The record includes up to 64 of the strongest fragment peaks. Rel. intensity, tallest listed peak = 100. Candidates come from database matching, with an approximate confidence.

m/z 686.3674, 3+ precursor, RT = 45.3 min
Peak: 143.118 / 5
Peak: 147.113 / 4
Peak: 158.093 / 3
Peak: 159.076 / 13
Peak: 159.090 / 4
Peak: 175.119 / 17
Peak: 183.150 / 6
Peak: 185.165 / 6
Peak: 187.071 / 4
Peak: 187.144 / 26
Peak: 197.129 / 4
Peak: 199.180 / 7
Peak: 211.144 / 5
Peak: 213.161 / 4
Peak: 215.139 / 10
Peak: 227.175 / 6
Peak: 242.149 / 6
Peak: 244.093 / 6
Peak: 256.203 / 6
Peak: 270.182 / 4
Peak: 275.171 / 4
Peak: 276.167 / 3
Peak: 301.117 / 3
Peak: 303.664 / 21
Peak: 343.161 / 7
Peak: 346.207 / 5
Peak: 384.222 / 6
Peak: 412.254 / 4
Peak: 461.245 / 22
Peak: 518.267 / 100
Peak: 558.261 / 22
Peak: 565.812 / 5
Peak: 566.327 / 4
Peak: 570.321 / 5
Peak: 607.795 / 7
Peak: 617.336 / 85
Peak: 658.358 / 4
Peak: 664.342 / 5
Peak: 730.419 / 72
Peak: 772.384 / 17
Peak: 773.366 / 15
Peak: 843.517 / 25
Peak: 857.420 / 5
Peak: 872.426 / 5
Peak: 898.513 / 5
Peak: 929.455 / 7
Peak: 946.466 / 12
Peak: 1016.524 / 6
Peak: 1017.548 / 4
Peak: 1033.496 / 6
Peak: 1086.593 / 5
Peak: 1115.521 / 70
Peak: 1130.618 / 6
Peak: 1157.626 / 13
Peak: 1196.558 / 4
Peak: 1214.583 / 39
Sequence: DAGVKVSDIDDVILVGGQTR
Reliability: high
Formula: C87H149N25O32; Precursor error: +0.2 ppm; Explained intensity: 68%
Peak identities: y1-NH3+ at 158.093, a2+ at 159.076, y1+ at 175.119, int(VI-CO) at 185.165, b2+ at 187.071, int(IL-CO) at 199.180, int(VI) at 213.161, int(IL) at 227.175, b3+ at 244.093, int(LVG) at 270.182, y2+ at 276.167, b4+ at 343.161, y4+ at 461.245, y5+ at 518.267, b11++ at 558.261, b6+ at 570.321, b12++ at 607.795, y6+ at 617.336, b13++ at 664.342, y7+ at 730.419, b8+ at 772.384, b11+ at 1115.521, b12+ at 1214.583

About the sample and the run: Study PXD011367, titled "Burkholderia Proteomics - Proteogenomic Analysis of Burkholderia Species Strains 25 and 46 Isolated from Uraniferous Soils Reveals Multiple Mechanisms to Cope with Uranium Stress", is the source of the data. Source species: Burkholderia sp. H5.7(2011). Sample details: strain: SRS-46; genome: SAMN08567954; material: cells; treatment: uranyl nitrate; dose: 1000 µM uranium; time: 1 day; medium: 4 M medium with 0.04% yeast extract. Protease for the digest: trypsin. Instrument for these spectra: Q Exactive.